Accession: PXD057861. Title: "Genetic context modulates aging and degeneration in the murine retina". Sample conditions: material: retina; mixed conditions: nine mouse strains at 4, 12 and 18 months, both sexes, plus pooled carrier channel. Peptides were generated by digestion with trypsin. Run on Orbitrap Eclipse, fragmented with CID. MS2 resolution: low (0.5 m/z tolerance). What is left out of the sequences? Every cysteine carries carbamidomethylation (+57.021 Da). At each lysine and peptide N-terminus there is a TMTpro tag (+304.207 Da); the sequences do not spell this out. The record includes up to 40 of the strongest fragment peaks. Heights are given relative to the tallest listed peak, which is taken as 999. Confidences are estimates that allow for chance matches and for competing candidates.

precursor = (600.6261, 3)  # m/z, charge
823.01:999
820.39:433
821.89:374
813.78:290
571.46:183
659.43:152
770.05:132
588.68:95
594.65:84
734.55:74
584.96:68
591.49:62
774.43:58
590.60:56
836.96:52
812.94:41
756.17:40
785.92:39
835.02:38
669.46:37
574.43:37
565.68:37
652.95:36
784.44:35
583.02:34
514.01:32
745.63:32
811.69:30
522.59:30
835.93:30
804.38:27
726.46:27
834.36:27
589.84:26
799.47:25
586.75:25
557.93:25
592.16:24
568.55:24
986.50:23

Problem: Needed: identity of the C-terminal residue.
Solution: Arginine, symbol R.

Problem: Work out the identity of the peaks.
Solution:
  813.78 b13^2
  571.46 b9^2
  659.43 y5
  770.05 b12^2
  594.65 parent-H2O^3
  734.55 b11^2
  774.43 y6
  669.46 b4
  652.95 b10^2
  726.46 b5

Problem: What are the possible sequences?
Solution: SGGYGGSRDYYASR
Confidence in the match: 99%